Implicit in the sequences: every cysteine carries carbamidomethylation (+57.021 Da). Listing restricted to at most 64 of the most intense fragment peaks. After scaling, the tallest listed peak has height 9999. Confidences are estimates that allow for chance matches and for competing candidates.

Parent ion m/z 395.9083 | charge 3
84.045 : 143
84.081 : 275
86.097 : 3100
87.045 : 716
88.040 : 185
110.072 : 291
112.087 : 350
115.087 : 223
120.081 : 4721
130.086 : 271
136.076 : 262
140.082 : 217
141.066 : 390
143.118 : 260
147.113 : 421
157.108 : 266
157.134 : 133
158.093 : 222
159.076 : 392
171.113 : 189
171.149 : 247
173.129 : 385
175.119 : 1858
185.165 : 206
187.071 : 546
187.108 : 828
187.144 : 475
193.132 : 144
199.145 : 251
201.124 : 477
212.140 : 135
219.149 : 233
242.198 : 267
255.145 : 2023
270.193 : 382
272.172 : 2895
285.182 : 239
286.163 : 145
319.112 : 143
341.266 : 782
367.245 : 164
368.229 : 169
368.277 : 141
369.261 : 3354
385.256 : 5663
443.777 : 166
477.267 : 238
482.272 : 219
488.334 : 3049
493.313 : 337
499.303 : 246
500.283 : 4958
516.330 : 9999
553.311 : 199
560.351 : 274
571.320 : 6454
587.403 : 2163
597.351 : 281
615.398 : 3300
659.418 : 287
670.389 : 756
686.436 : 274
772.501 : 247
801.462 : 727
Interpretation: RIVFVADLPR (prob. 0.99)
Elemental formula: C55H92N16O13
Mass error: +0.1 ppm
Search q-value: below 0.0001
Protein match: Acyl-CoA synthetase (H16_B0174, Q0K4U9)
Protein positions: 483-492
Neutral mass: 1184.703 Da
Order not fixed by the main ion series: R1-I2
Fragment annotation:
| m/z | ion |
|---|---|
| 175.12 | y1 |
| 272.17 | y2 |
| 385.26 | y3 |
| 193.13 | y3++ |
| 500.28 | y4 |
| 571.32 | y5 |
| 286.16 | y5++ |
| 670.39 | y6 |
| 270.19 | b2 |
| 369.26 | b3 |
| 516.33 | b4 |
| 615.40 | b5 |
| 686.44 | b6 |
| 801.46 | b7 |
| 157.11 | y1-H2O |
| 158.09 | y1-NH3 |
| 255.15 | y2-NH3 |
| 367.25 | y3-H2O |
| 368.23 | y3-NH3 |
| 482.27 | y4-H2O |
| 553.31 | y5-H2O |
| 499.30 | b4-NH3 |
| 242.20 | a2 |
| 341.27 | a3 |
| 488.33 | a4 |
| 587.40 | a5 |
| 143.12 | internal VA-CO |
| 159.08 | internal AD-CO |
| 171.11 | internal VA |
| 187.07 | internal AD |
| 86.10 | imm. L/I |
| 88.04 | imm. D |
| 112.09 | imm. R-NH3 |
| 120.08 | imm. F |

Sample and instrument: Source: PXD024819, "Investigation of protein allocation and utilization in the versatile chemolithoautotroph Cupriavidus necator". Organism(s): Cupriavidus necator H16. Sample details: strain: H16 (DSM 428); genome: GCA_000009285.2; material: whole cells; setting: chemostat steady state; medium: minimal medium, ammonium limitation (fructose carbon source); dilution rate: 0.25 per hour. The sample was digested using trypsin. Run on Q Exactive HF, fragmented with HCD.